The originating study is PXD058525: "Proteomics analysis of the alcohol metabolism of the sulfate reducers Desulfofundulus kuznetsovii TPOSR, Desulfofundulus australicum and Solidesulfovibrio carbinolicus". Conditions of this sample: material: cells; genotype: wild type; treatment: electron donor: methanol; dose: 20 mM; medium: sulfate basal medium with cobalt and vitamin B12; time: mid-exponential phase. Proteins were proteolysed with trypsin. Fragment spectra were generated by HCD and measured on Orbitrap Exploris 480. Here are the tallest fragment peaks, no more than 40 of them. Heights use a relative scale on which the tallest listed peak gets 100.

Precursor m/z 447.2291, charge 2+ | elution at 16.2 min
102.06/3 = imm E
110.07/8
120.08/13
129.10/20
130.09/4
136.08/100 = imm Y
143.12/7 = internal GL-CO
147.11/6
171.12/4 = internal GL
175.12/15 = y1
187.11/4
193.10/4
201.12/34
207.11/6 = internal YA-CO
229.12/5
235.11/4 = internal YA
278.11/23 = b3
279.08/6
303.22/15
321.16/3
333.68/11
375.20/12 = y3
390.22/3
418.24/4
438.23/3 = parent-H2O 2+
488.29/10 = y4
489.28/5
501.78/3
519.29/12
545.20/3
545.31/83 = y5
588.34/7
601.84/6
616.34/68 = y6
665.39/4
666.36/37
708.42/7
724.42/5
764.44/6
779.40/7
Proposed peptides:
- GGYAGLAER: 0.99
Modifications: none
Calculated monoisotopic mass: 892.4403 Da
Error: +3.8 ppm
Matched intensity: 59%
Backbone bonds with an ion: 5 of 8
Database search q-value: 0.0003
Source protein: Phosphohydrolase (C3Y92_13850, A0A4P6HNB1)
Location: 307-315
Residues the ladder does not order: G1-Y3, A7-E8